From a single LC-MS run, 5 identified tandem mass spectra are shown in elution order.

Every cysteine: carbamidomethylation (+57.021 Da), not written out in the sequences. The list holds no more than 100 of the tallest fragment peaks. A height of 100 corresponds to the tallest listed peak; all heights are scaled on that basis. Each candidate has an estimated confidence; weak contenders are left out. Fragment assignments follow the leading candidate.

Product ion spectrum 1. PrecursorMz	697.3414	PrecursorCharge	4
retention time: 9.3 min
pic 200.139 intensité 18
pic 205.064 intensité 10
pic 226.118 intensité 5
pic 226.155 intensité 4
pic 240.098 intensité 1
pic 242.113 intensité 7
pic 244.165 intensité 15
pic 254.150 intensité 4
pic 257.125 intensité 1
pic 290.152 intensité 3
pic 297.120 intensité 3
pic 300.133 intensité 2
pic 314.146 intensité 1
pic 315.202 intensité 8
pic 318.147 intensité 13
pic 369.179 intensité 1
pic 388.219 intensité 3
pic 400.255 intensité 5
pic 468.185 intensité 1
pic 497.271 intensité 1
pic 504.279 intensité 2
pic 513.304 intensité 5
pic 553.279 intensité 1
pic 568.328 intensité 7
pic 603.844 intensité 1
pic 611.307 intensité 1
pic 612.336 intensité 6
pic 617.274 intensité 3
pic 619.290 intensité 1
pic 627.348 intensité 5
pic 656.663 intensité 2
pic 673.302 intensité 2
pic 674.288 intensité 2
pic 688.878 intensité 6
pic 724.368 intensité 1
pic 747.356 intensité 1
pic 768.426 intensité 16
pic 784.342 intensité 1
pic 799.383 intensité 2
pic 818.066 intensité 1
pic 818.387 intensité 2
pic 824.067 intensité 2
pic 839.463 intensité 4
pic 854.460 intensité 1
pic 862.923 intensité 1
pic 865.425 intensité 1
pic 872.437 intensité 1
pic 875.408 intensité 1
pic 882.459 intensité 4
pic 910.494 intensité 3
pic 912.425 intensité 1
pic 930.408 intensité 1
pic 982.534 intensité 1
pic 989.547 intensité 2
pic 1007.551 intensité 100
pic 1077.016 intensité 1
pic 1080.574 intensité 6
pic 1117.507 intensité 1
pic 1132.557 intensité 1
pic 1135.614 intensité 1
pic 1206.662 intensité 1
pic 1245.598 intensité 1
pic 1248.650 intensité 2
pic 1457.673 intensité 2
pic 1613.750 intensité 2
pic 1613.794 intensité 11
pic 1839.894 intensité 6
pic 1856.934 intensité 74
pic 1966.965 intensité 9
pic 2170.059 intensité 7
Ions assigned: 244.165 [y2]; 400.255 [y4]; 612.336 [y6]; 854.460 [y8]; 982.534 [y9]; 1856.934 [y16]; 2170.059 [y19]; 205.064 [b2]; 318.147 [b3]; 617.274 [b7]; 674.288 [b8]; 930.408 [b10]; 226.155 [y2-H2O]; 497.271 [y5-H2O]; 611.307 [y11-NH3^2]; 1613.794 [y14-H2O]; 1839.894 [y16-NH3]; 1966.965 [y17-H2O]; 1077.016 [y19-NH3^2]; 254.150 [b3-CH4SO]; 300.133 [b3-H2O]; 784.342 [b9-H2O]; 290.152 [a3]; 226.118 [internal QP]; 257.125 [internal QQ]; 314.146 [internal QGQ]; 369.179 [internal PDGV]; 619.290 [internal PQQQH]; 747.356 [internal PQQQHQ]
Putative IDs:
#1 M[Oxidation]GLGGGQGQQPQQQHQQQNKPDGVPK (0.90)
PTMs: oxidation on M1
Formula: C114H184N40O40S
Source protein: Dual specificity phosphatase catalytic domain-containing protein (SMACR_01018, A0A8S8ZRZ7)
Location: 144-169

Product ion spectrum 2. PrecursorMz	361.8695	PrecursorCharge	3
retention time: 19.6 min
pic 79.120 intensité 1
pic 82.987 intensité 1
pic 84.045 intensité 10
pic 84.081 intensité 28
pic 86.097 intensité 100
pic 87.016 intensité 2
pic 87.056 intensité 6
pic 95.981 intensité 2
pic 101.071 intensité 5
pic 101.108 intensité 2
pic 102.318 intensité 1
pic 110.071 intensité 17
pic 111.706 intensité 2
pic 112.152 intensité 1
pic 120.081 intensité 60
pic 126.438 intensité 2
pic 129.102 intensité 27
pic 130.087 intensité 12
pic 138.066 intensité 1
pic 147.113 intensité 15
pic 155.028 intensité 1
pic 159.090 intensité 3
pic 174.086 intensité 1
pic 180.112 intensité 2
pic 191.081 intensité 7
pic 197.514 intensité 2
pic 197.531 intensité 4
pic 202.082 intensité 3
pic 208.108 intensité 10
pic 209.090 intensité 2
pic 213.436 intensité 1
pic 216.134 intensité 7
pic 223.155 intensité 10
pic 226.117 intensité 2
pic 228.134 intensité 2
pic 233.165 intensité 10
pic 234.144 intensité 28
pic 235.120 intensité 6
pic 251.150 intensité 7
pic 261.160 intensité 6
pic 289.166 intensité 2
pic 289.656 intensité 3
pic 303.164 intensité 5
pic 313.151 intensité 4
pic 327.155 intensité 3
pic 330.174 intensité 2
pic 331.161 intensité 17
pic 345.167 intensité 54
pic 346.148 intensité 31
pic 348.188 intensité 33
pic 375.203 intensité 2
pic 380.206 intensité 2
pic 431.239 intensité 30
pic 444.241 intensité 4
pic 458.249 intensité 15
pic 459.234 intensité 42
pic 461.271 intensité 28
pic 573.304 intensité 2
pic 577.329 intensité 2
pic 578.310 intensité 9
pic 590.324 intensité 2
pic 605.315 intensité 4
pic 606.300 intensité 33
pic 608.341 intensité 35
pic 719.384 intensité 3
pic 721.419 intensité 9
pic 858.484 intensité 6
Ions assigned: 147.113 [y1]; 234.144 [y2]; 348.188 [y3]; 461.271 [y4]; 608.341 [y5]; 721.419 [y6]; 858.484 [y7]; 226.117 [b2]; 129.102 [y1-H2O]; 130.087 [y1-NH3]; 216.134 [y2-H2O]; 330.174 [y3-H2O]; 331.161 [y3-NH3]; 444.241 [y4-NH3]; 590.324 [y5-H2O]; 208.108 [b2-H2O]; 209.090 [b2-NH3]; 345.167 [b3-H2O]; 346.148 [b3-NH3]; 458.249 [b4-H2O]; 459.234 [b4-NH3]; 605.315 [b5-H2O]; 606.300 [b5-NH3]; 303.164 [b5-H2O^2]; 719.384 [b6-NH3]; 101.071 [a1]; 174.086 [internal NS-CO]; 202.082 [internal NS]; 223.155 [internal HI-CO]; 228.134 [internal LN]; 233.165 [internal IF-CO]; 235.120 [internal PH]; 251.150 [internal HI]; 261.160 [internal IF]; 375.203 [internal FLN]; 84.045 [immonium Q-NH3]; 84.081 [immonium K-NH3]; 86.097 [immonium L/I]; 87.056 [immonium N]; 101.108 [immonium K]; 110.071 [immonium H]; 120.081 [immonium F]
Putative IDs:
#1 QPHIFLNSK (0.99)
PTMs: none
Formula: C50H78N14O13
Source protein: Small ribosomal subunit protein uS17 N-terminal domain-containing protein (SMACR_02834, A0A8S8ZVD6)
Location: 16-24

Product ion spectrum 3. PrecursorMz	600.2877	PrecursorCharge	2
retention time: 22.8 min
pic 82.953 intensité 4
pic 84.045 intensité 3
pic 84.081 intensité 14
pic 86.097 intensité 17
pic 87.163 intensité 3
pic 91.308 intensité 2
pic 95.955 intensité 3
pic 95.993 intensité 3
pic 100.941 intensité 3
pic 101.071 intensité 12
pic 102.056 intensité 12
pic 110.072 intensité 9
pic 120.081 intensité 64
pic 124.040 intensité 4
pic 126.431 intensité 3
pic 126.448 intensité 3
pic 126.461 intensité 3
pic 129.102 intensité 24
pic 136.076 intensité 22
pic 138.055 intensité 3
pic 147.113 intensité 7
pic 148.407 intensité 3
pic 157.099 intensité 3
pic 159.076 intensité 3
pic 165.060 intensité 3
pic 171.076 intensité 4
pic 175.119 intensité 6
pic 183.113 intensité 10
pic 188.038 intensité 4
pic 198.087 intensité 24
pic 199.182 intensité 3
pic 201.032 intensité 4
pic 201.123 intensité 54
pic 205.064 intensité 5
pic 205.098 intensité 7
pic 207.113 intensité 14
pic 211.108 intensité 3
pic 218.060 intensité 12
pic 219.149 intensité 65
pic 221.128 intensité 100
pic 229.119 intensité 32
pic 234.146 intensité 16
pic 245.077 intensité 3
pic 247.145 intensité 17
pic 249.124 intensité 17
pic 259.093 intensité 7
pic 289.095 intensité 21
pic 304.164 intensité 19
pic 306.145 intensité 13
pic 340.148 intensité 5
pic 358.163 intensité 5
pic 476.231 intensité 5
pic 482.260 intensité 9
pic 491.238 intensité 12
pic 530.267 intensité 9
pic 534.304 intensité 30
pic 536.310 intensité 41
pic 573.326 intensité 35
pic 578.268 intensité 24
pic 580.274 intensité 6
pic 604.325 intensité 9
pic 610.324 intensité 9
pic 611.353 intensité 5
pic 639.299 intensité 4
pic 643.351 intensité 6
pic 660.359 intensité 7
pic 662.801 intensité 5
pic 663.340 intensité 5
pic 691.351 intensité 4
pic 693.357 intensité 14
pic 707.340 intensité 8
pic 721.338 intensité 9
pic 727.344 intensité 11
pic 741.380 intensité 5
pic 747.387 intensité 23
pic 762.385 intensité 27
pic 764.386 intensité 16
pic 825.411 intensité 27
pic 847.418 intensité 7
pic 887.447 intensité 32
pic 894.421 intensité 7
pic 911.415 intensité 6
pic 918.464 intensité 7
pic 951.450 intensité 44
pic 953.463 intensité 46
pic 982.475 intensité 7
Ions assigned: 147.113 [y1]; 234.146 [y2]; 573.326 [y5]; 660.359 [y6]; 747.387 [y7]; 894.421 [y8]; 951.450 [y9]; 476.231 [y9^2]; 249.124 [b2]; 306.145 [b3]; 129.102 [y1-H2O]; 887.447 [y9-CH4SO]; 221.128 [a2]; 84.045 [immonium E-H2O]; 84.081 [immonium K-NH3]; 86.097 [immonium L/I]; 102.056 [immonium E]; 120.081 [immonium F]
Putative IDs:
#1 TFGM[Oxidation]SSPIESK (0.90)
PTMs: oxidation on M4
Formula: C51H82N12O19S
Source protein: Arginase (SMACR_03556, A0A8S9A3X1)
Location: 37-47
Probably mixed in: VFGASQGAYATK [z=2] - 247.145 [b2]; 304.164 [b3]; 482.260 [y4]; 610.324 [y6]; 825.411 [y8]

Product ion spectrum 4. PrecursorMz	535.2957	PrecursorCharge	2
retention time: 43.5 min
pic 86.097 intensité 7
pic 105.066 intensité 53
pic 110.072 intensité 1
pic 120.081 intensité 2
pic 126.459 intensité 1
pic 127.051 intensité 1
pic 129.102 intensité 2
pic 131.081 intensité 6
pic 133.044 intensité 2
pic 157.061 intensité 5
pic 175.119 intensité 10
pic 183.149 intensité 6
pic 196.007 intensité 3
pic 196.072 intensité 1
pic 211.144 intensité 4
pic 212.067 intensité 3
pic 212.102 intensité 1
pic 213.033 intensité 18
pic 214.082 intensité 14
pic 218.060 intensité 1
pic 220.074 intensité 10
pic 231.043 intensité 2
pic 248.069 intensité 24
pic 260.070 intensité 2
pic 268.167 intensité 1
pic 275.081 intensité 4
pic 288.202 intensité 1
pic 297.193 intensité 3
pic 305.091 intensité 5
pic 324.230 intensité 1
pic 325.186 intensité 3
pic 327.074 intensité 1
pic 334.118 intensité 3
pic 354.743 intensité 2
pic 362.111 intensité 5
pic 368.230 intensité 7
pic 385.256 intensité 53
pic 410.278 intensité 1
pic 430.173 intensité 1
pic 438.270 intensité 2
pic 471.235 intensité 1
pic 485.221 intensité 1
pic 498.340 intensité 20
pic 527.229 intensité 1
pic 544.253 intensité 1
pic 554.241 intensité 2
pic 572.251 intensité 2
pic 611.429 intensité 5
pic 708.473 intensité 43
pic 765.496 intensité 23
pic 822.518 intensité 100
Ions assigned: 175.119 [y1]; 288.202 [y2]; 385.256 [y3]; 498.340 [y4]; 611.429 [y5]; 708.473 [y6]; 354.743 [y6^2]; 765.496 [y7]; 822.518 [y8]; 248.069 [b2]; 305.091 [b3]; 362.111 [b4]; 572.251 [b6]; 368.230 [y3-NH3]; 554.241 [b6-H2O]; 220.074 [a2]; 334.118 [a4]; 544.253 [a6]; 183.149 [internal PI-CO]; 211.144 [internal PI]; 212.102 [internal GGP]; 218.060 [internal CG]; 268.167 [internal GPI]; 275.081 [internal CGG]; 324.230 [internal PII]; 325.186 [internal GGPI]; 86.097 [immonium L/I]; 133.044 [immonium C(cam)]
Putative IDs:
#1 SCGGPIIPLR (0.99)
PTMs: only the fixed ones
Formula: C46H80N14O13S
Source protein: Uncharacterized protein (SMACR_02523, A0A8S8ZLI7)
Location: 138-147

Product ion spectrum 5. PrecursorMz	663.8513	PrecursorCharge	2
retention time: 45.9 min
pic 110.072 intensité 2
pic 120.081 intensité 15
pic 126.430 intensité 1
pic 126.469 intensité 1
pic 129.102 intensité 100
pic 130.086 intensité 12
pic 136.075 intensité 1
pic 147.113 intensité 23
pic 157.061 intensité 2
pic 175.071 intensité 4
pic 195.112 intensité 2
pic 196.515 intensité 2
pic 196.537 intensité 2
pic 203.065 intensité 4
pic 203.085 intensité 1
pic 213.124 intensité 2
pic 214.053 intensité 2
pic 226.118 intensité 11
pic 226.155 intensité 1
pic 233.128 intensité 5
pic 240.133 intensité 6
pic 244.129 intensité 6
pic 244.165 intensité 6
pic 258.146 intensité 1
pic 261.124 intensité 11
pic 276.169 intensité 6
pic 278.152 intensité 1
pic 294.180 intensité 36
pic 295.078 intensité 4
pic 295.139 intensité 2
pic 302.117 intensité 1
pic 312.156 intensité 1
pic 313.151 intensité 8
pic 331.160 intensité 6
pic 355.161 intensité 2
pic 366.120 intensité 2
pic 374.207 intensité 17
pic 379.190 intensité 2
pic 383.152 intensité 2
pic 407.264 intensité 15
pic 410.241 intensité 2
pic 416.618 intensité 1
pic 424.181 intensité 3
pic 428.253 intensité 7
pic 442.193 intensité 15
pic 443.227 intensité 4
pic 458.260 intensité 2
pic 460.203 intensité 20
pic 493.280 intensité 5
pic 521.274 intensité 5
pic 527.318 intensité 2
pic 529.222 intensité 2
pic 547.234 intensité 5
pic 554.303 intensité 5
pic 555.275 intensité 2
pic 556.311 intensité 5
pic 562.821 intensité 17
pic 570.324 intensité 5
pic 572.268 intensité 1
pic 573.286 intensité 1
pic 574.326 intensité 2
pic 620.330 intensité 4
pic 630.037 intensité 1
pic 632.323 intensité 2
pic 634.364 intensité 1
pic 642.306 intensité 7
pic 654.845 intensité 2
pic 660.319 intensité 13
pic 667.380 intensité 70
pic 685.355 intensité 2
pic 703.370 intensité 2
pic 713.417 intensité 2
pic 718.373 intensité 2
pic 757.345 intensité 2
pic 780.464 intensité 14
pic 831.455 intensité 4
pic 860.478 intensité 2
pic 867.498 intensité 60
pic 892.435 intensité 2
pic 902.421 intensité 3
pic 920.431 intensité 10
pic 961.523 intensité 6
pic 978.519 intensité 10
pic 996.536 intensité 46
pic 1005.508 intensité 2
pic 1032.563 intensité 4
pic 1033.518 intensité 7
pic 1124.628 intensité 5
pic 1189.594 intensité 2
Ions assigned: 147.113 [y1]; 294.180 [y2]; 407.264 [y3]; 570.324 [y4]; 667.380 [y5]; 780.464 [y6]; 867.498 [y7]; 996.536 [y8]; 1124.628 [y9]; 562.821 [y9^2]; 620.330 [y10^2]; 203.065 [b2]; 331.160 [b3]; 460.203 [b4]; 547.234 [b5]; 660.319 [b6]; 379.190 [b7^2]; 920.431 [b8]; 1033.518 [b9]; 129.102 [y1-H2O]; 130.086 [y1-NH3]; 276.169 [y2-H2O]; 978.519 [y8-H2O]; 554.303 [y9-NH3^2]; 313.151 [b3-H2O]; 442.193 [b4-H2O]; 529.222 [b5-H2O]; 642.306 [b6-H2O]; 902.421 [b8-H2O]; 175.071 [a2]; 632.323 [a6]; 892.435 [a8]; 654.845 [precursor-H2O^2]; 233.128 [internal PY-CO]; 240.133 [internal KE-H2O]; 244.129 [internal DK]; 258.146 [internal KE]; 261.124 [internal PY]; 374.207 [internal LPY]; 458.260 [internal KESL]; 521.274 [internal PYLF]; 120.081 [immonium F]; 136.075 [immonium Y]
Putative IDs:
#1 SDKESLPYLFK (0.99)
PTMs: none
Formula: C62H95N13O19
Source protein: HECT-type E3 ubiquitin transferase (SMACR_06263, A0A8S8ZDN5)
Location: 1421-1431
Probably mixed in: M[Oxidation]M[Oxidation]ATFSVVPSPK [z=2] - 244.165 [y2]; 295.078 [b2]; 428.253 [y4]; 527.318 [y5]; 713.417 [y7]; 1032.563 [y10]

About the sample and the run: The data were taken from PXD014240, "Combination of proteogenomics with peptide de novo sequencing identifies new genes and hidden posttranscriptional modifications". Source organism: Sordaria macrospora. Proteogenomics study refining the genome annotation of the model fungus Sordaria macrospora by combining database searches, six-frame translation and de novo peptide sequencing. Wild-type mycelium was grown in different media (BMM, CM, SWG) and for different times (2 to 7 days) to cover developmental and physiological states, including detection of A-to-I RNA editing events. Sample details: strain: R19027 (wild type); genotype: wild type; genome: PRJNA391581; material: mycelium; time: 7 days; medium: BMM liquid medium; method: trypsin digestion, pH 8. Enzyme: trypsin.